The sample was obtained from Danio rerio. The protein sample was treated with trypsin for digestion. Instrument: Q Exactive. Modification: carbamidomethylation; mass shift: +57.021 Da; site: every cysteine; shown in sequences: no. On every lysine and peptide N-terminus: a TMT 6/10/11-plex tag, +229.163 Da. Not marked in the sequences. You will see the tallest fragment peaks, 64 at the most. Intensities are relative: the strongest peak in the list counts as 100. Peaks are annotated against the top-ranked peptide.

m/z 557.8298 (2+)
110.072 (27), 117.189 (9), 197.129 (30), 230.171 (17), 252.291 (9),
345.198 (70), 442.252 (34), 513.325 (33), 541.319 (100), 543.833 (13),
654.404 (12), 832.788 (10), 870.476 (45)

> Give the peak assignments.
[(541.32, "b(3)"), (345.20, "b(1)"), (870.48, "b(6)"), (442.25, "b(2)"), (513.33, "a(3)"), (197.13, "internal PV"), (230.17, "cleaved tag"), (654.40, "b(4)")]

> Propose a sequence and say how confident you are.
DPVLTDIL (confidence 99%)